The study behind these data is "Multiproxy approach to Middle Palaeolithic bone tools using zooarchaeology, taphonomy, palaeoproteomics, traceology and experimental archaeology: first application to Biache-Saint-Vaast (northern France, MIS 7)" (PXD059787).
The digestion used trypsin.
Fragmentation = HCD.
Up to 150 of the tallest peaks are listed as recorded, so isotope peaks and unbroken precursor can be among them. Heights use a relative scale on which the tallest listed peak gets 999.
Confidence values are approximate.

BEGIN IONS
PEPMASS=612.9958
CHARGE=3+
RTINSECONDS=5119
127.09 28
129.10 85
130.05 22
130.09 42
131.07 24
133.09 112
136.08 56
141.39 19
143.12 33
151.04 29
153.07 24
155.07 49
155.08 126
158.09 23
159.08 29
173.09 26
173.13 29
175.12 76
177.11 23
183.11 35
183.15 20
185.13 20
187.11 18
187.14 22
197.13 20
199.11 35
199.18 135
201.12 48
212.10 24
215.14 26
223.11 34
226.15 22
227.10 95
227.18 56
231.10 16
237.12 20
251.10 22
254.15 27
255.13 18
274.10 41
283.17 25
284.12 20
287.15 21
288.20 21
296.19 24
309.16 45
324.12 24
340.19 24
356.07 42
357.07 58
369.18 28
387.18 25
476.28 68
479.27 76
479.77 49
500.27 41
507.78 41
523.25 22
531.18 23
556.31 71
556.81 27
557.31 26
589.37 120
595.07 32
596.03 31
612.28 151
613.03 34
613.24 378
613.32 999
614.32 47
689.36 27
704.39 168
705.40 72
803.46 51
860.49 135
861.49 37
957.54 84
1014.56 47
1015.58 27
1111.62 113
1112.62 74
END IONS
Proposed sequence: LLSADPEPGPGVDLSTLR
Posterior probability: 0.99
PTMs: none | Formula: C80H133N21O28 | Matched intensity: 47% | Backbone bonds with an ion: 12 of 17 | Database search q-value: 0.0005 | Neutral mass: 1835.966 Da
What each peak is: 127.09 PG-28 internal | 155.08 PG internal | 158.09 y_1-17 | 159.08 SA internal | 173.13 LS-28 internal | 175.12 y_1 | 183.11 LS-18 internal | 187.14 TL-28 internal | 197.13 TL-18 internal | 199.11 PE-28 internal | 199.18 a_2 | 201.12 LS internal | 212.10 GPG internal | 215.14 TL internal | 227.10 PE internal | 227.18 b_2 | 254.15 PGV internal | 274.10 SAD internal | 284.12 ADP internal | 288.20 y_2 | 296.19 b_3-18 | 309.16 PGPG internal | 369.18 PGVD internal | 387.18 LSAD internal | 476.28 y_4 | 479.27 y_9^2 | 479.77 y_9^2 13C | 500.27 b_5 | 507.78 y_10^2 | 523.25 PGPGVD internal | 556.31 y_11^2 | 556.81 y_11^2 13C | 557.31 y_11^2 13C2 | 589.37 y_5 | 704.39 y_6 | 705.40 y_6 13C | 803.46 y_7 | 860.49 y_8 | 861.49 y_8 13C | 957.54 y_9 | 1014.56 y_10 | 1111.62 y_11 | 1112.62 y_11 13C